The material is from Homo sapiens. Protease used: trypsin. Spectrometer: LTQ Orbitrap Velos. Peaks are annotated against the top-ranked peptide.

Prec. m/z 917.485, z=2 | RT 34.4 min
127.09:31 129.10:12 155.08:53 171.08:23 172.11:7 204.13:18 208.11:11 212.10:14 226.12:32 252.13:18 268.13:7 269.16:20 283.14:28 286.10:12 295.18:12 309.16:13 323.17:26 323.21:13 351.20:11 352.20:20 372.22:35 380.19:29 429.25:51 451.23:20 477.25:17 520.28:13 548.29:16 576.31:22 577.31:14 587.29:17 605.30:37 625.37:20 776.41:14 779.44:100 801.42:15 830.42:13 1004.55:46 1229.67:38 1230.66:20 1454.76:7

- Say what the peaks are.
  204.13 = y2+, 372.22 = y4+, 429.25 = y5+, 625.37 = y7+, 779.44 = y9+, 1004.55 = y12+, 1229.67 = y15+, 1454.76 = y18+, 776.41 = y19++, 155.08 = b2+, 226.12 = b3+, 283.14 = b4+, 380.19 = b5+, 477.25 = b6+, 605.30 = b8+, 830.42 = b11+, 129.10 = y1-H2O+, 208.11 = b3-H2O+, 587.29 = b8-H2O+, 127.09 = a2+, 352.20 = a5+, 577.31 = a8+, 252.13 = internal GPP, 309.16 = internal GPPG, 323.17 = internal PAGP, 351.20 = internal PGPV, 451.23 = internal PGAPGA

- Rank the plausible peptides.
  GPAGPPGAPGAPGAPGPVGPAGK [secure]

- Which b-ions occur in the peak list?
  b2, b3, b4, b5, b6, b8 and b11.

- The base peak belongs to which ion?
  The peak at m/z 779.44 belongs to y9+, i.e. the last 9 residues (PGPVGPAGK), charge 1+.

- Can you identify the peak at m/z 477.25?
  m/z 477.25 represents b6+, namely the first 6 residues (GPAGPP), charge 1+.

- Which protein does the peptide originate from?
  Collagen alpha-1(I) chain (COL1A1, P02452), residues 1040 to 1062.